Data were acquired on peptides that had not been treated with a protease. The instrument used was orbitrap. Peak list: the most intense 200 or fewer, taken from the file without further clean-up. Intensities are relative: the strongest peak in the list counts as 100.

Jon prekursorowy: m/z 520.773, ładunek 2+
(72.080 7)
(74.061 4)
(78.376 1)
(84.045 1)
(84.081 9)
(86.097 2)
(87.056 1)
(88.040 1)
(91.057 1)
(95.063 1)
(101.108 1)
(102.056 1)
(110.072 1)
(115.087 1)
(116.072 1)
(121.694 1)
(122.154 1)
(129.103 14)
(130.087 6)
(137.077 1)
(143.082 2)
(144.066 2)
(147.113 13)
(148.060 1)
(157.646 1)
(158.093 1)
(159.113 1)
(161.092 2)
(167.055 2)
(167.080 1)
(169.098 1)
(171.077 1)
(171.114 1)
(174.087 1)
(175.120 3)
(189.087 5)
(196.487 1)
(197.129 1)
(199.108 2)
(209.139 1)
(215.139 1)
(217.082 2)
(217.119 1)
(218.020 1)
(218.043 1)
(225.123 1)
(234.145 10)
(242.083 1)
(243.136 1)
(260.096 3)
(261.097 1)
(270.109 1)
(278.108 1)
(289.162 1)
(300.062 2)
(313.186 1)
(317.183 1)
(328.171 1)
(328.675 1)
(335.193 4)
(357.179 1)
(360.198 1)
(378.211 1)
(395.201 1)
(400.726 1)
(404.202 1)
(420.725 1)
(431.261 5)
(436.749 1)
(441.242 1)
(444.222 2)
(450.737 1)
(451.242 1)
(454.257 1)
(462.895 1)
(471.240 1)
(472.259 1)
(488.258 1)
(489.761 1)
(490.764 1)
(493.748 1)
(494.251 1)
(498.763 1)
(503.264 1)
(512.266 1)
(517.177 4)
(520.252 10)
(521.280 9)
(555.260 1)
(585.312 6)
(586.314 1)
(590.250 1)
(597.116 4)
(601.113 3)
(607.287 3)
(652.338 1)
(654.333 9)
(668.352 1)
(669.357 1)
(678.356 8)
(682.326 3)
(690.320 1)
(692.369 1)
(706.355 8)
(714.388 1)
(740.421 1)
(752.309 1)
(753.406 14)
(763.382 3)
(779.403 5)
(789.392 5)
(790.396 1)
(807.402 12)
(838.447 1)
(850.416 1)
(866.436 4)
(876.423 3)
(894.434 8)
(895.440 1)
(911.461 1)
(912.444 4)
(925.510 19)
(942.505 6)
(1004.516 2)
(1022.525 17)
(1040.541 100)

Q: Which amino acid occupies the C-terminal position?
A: Lysine, K.

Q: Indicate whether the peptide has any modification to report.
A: None.

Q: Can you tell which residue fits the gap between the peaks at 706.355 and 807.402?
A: It works out to 101.047, which fits threonine (T) (residue mass 101.048).

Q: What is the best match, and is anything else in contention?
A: DTARYVTSK (confidence 0.99)

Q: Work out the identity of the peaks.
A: 72.080 (immonium V), 74.061 (immonium T), 84.081 (immonium K-NH3), 88.040 (a1), 101.108 (immonium K), 129.103 (y1-H2O), 130.087 (y1-NH3), 147.113 (y1), 189.087 (a2), 217.082 (b2), 217.119 (y2-NH3), 234.145 (y2), 270.109 (b3-H2O), 317.183 (y3-H2O), 335.193 (y3), 395.201 (b7-H2O++), 404.202 (b7++), 444.222 (b4), 454.257 (y8-H2O++), 607.287 (b5), 678.356 (a6), 706.355 (b6), 779.403 (a7), 789.392 (b7-H2O), 790.396 (b7-H2O M+1), 807.402 (b7), 866.436 (a8), 876.423 (b8-H2O), 894.434 (b8), 895.440 (b8 M+1), 925.510 (y8), 1040.541 (prec)

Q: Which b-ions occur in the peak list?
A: b2, b4, b5, b6, b7 and b8.

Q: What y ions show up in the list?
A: y1, y2, y3 and y8.